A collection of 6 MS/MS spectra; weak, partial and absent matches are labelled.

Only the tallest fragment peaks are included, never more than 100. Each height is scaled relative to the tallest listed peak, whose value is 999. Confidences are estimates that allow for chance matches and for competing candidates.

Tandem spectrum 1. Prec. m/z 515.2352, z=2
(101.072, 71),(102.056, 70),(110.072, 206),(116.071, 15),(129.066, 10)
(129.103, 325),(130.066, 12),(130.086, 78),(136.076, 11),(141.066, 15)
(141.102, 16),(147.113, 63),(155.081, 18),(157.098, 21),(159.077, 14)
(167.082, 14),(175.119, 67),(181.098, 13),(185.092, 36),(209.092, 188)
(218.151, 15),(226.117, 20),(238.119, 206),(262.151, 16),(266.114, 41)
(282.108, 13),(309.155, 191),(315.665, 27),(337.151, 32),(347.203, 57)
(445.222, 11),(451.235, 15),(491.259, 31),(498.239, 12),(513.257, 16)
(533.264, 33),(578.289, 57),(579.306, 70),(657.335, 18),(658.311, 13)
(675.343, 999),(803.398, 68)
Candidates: no confident match

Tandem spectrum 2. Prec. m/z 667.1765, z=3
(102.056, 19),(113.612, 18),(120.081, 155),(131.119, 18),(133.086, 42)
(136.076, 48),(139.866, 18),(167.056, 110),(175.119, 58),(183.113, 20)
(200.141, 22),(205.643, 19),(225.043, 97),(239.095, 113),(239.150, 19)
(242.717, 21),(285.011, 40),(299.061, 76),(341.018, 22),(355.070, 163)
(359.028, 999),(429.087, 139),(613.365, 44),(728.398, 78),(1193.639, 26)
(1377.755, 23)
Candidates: unidentified

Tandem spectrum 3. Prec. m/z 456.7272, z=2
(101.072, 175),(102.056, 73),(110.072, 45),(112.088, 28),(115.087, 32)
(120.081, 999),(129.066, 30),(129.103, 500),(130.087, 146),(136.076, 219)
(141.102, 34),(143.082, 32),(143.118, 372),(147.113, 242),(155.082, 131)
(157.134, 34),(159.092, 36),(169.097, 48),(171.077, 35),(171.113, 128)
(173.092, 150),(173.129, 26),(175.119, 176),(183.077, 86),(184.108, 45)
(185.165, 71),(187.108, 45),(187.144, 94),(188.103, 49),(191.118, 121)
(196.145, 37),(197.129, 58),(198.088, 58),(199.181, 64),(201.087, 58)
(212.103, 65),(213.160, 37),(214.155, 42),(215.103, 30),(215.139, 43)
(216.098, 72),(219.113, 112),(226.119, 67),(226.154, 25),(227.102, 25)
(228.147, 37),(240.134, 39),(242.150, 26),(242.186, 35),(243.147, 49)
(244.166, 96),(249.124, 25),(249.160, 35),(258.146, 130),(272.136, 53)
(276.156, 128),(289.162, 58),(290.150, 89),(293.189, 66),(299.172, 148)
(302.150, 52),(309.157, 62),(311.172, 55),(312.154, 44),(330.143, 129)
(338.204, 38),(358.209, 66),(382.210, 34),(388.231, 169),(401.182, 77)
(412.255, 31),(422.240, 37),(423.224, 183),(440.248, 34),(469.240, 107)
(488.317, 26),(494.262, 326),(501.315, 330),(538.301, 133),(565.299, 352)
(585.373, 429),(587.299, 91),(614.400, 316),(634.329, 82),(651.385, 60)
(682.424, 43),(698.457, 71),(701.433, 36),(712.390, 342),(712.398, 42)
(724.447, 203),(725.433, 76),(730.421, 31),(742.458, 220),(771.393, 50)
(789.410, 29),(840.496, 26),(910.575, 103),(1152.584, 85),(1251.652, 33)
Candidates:
  EAFAAFEK (prob. 0.98)
Precursor error: +1.1 ppm
Share of listed intensity explained: 34%
Source protein: MIF4G domain-containing protein (Tb08.29H22.940, Q57VY5)
Organism: Trypanosoma brucei
Ion assignments: 102.06: a1, 120.08: F immonium, 129.10: y1-H2O, 130.09: y1-NH3, 147.11: y1, 173.09: a2, 183.08: b2-H2O, 201.09: b2, 258.15: y2-H2O, 276.16: y2, 290.15: int. AFA, 330.14: b3-H2O, 401.18: b4-H2O, 423.22: y3, 494.26: y4, 565.30: y5

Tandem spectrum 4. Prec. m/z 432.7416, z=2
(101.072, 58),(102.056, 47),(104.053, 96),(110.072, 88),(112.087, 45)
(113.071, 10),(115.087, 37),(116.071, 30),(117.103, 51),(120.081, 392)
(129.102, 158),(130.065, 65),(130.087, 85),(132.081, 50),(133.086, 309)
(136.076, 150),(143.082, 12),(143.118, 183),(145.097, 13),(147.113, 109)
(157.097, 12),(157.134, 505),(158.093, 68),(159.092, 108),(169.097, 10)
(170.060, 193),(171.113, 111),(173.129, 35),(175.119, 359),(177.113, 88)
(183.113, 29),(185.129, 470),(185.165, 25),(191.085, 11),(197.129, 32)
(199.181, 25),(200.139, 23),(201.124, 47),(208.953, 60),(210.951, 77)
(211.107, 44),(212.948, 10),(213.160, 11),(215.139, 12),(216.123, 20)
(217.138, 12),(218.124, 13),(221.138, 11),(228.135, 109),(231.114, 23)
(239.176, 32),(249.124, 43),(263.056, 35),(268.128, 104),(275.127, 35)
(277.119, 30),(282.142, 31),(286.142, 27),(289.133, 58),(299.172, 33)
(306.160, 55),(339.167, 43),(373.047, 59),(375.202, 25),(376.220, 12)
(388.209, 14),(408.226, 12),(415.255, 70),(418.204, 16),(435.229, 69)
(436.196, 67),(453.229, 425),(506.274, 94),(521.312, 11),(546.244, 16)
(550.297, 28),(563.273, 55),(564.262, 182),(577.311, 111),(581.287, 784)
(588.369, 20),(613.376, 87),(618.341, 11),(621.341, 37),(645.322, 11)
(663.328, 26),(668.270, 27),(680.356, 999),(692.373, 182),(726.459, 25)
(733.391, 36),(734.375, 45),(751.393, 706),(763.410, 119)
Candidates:
  AIVQFMR (prob. 0.80)
Ion assignments: 101.07: Q immonium, 104.05: M immonium, 112.09: R-NH3 immonium, 120.08: F immonium, 157.13: a2, 158.09: y1-NH3, 175.12: y1, 185.13: b2, 185.17: int. IV-CO, 200.14: int. VQ-CO, 213.16: int. IV, 228.14: int. VQ, 289.13: y2-NH3, 306.16: y2, 375.20: int. VQF, 453.23: y3, 563.27: y4-H2O, 564.26: y4-NH3, 581.29: y4, 663.33: y5-NH3, 680.36: y5

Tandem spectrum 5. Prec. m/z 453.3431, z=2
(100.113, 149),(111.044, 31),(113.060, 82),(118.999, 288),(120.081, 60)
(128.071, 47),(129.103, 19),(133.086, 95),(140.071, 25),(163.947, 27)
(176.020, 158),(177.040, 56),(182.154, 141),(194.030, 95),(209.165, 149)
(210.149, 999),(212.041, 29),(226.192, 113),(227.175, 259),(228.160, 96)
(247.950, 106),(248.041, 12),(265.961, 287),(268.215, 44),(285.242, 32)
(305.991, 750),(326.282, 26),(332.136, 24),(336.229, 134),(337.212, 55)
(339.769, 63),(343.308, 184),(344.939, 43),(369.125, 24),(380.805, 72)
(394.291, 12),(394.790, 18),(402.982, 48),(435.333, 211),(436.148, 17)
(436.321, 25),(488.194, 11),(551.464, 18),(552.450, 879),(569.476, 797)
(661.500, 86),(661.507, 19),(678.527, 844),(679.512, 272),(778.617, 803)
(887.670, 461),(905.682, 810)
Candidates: none found

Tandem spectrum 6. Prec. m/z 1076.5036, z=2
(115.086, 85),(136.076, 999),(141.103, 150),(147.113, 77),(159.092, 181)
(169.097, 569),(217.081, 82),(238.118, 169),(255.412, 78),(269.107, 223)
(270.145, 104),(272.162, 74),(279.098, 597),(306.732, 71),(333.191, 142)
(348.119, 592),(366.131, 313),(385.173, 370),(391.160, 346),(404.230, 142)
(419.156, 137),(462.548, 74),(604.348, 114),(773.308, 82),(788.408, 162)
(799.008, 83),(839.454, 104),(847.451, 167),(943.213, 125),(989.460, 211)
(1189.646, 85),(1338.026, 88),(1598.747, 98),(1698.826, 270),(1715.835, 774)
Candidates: none found

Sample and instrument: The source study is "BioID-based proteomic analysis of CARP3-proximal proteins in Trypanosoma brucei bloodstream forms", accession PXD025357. This sample is of Trypanosoma brucei origin. The study asks which proteins lie close to the flagellar tip protein CARP3, which is needed for social motility and tsetse fly salivary gland colonization in Trypanosoma brucei. Enzymatic digestion was performed using trypsin. Spectra were acquired on Q Exactive. Fragments with a clear isotope pattern were recalculated as singly charged ions.